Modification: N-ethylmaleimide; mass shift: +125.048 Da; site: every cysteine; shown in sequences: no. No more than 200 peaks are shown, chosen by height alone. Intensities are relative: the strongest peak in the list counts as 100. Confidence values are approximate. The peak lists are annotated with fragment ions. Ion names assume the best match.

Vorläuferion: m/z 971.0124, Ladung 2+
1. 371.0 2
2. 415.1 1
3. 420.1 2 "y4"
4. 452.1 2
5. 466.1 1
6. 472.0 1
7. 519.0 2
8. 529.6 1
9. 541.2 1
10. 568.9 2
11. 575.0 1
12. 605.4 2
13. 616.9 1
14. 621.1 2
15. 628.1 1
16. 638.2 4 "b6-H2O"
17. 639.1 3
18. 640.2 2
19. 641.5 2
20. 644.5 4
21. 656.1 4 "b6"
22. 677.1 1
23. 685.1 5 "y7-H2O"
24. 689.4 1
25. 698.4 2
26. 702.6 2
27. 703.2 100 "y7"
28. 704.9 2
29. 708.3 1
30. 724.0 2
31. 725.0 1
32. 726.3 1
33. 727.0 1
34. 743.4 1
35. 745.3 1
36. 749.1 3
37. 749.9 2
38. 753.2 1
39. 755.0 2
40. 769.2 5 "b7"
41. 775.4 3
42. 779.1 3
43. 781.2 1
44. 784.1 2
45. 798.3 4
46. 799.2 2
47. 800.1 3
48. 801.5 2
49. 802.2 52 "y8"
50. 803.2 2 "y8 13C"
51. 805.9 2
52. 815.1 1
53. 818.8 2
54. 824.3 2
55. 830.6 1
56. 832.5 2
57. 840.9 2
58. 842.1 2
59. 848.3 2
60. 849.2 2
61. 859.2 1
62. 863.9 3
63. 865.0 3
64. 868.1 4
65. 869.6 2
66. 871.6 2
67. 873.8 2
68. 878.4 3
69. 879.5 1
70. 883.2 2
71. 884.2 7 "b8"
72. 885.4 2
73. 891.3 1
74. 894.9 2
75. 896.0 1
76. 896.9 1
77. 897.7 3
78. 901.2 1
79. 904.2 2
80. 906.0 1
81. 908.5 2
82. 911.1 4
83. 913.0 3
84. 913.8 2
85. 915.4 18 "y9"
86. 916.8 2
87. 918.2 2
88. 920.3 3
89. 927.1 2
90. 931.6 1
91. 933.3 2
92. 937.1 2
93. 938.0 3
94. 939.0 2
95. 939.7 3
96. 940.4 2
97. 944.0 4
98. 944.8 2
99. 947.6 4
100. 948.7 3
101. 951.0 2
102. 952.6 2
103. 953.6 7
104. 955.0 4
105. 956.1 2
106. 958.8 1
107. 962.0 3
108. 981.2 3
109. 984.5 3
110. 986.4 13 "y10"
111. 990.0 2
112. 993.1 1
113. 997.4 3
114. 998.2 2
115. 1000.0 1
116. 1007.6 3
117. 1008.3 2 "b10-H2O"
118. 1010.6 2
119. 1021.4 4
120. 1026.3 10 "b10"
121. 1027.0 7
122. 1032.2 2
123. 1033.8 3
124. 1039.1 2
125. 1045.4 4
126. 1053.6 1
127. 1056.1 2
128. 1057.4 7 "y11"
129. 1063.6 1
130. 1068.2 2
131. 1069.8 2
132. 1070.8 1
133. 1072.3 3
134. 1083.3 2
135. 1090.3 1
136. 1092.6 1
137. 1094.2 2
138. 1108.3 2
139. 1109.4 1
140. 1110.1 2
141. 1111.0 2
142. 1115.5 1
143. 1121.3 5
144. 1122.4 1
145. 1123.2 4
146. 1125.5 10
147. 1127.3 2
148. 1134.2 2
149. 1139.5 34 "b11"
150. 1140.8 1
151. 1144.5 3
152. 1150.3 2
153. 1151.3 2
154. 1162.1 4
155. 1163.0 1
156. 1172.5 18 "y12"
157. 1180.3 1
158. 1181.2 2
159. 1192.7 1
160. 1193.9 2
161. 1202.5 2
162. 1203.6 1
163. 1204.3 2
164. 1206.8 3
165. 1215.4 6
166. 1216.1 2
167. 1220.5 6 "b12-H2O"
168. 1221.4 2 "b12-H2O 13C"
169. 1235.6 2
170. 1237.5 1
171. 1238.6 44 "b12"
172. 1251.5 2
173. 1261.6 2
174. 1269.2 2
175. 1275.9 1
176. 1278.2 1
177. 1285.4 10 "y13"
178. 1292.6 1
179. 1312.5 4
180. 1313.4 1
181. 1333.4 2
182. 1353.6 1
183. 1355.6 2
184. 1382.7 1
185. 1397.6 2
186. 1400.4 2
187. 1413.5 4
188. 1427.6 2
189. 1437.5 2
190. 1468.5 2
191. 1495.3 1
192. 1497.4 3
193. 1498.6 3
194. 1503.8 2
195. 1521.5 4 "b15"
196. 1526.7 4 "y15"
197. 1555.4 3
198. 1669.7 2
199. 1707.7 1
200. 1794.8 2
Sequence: LDGELQLDAAIVPSVGESK
Conf.: confident
Next best: nothing close
Modified residues: none
Theoretical neutral mass: 1940.0102 Da
Explained intensity: 48%
Bond coverage: 9 of 18
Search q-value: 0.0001
Measured neutral mass: 1940.010 Da

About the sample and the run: Proteolysis was carried out with trypsin. Fragmentation was carried out by CID, with Orbitrap Fusion Lumos as the instrument. Fragments were measured at unit resolution, so match them within 0.5 m/z.